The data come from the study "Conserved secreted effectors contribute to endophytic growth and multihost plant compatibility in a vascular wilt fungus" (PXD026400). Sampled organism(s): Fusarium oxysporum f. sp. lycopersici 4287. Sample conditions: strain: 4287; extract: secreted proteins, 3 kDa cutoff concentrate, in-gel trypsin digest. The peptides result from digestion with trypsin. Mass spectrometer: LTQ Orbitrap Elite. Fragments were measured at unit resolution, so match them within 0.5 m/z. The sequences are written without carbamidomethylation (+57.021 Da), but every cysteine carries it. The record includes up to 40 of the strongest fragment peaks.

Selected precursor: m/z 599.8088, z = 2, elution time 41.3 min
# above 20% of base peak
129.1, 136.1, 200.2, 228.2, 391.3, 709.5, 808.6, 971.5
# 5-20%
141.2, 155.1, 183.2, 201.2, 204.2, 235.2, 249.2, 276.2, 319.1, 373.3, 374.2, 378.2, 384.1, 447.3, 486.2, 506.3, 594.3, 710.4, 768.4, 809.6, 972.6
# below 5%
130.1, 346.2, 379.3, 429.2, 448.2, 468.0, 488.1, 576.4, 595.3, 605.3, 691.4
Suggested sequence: NLYVDFKDGK
Confidence: very high, 99%
Monoisotopic mass: 1197.6030 Da
Bonds covered: 7 of 9
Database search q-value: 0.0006
Protein's organism: Fusarium oxysporum
Neutral mass: 1197.603 Da
Peak identities:
200.2  a2
136.1  imm Y
971.5  y8
391.3  b3
709.5  y6
228.2  b2
808.6  y7
129.1  y1-H2O
594.3  y5
447.3  y4
204.2  y2
319.1  y3
486.2  y8 2+
972.6  y8 13C
710.4  y6 13C
809.6  y7 13C
373.3  b3-H2O
605.3  b5
576.4  y5-H2O
429.2  y4-H2O
595.3  y5 13C
448.2  y4 13C
691.4  y6-H2O